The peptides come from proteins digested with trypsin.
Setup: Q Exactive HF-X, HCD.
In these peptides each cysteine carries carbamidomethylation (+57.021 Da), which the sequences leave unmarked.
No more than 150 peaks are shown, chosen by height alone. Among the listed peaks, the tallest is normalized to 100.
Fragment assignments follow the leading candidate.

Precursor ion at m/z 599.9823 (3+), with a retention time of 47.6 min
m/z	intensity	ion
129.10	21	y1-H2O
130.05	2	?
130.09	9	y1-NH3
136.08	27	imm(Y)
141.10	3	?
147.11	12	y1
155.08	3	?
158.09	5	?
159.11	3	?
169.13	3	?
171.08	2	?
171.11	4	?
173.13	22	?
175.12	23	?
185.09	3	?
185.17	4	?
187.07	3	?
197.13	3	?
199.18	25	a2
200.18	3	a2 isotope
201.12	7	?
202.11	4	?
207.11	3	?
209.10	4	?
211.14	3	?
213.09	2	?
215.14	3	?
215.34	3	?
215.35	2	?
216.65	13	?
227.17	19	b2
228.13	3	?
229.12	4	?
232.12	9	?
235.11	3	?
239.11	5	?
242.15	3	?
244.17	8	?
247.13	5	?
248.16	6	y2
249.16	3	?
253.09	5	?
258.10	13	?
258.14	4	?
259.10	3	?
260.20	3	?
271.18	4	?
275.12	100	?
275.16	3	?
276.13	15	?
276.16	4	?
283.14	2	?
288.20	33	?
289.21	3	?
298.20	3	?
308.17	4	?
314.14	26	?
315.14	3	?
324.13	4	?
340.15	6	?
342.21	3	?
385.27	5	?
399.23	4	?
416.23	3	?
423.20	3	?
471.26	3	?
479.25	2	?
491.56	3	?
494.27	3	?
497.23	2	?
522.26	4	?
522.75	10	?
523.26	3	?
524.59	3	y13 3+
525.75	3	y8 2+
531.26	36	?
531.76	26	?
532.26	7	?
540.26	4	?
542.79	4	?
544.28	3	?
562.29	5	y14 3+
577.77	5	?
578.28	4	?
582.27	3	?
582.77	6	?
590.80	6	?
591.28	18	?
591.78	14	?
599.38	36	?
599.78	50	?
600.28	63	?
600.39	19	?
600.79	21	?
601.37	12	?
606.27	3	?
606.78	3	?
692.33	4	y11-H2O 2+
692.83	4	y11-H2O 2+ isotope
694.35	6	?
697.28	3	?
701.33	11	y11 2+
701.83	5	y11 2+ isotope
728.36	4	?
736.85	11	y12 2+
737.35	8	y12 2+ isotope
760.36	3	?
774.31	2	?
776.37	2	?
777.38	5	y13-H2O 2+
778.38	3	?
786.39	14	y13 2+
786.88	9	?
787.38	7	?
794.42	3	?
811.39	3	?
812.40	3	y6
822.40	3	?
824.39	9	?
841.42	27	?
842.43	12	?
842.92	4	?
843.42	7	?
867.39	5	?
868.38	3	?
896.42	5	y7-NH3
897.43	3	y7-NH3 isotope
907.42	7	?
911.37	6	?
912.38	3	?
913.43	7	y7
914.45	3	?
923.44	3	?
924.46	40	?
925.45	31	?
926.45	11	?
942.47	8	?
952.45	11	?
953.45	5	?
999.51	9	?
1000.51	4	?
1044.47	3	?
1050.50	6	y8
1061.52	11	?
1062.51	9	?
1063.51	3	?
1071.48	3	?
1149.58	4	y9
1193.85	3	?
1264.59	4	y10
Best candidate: ILVAHDVHTCYQLTK
Chance of being right: 99%
Modified residues: only the fixed ones
Cleavages seen: 11 of 14
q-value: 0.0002